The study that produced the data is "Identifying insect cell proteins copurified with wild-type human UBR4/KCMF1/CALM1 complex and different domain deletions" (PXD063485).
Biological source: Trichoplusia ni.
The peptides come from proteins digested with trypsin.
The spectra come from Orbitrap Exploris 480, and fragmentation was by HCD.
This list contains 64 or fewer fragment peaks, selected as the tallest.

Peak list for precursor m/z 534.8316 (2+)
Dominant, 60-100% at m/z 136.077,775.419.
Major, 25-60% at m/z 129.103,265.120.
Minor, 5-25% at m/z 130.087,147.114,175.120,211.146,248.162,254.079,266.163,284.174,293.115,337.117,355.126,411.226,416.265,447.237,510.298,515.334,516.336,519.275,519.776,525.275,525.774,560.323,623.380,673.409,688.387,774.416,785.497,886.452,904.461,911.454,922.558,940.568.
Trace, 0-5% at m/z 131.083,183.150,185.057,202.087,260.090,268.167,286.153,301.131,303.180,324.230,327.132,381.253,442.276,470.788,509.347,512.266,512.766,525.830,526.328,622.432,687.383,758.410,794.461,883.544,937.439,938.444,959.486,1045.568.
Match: KGPLIIYHK
Reliability: 99%
Mods: none
Chemical formula: C52H85N13O11
Monoisotopic mass: 1067.6492 Da
Bonds covered: 7 of 8
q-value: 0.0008
Organism: Trichoplusia ni
Neutral mass: 1067.649 Da
Stretches of unproven order: P3-L4
Assignments: 129.103 is y1-H2O+ | 130.087 is y1-NH3+ | 136.077 is Imm-Y | 147.114 is y1+ | 266.163 is y2-H2O+ | 268.167 is int(GPL) | 284.174 is y2+ | 324.230 is int(PLI) | 381.253 is int(GPLI) | 442.276 is y7++ | 447.237 is y3+ | 470.788 is y8++ | 509.347 is b5+ | 525.830 is precursor-H2O++ | 526.328 is precursor-NH3++ | 560.323 is y4+ | 622.432 is b6+ | 673.409 is y5+ | 785.497 is b7+ | 883.544 is y7+ | 922.558 is b8+ | 940.568 is y8+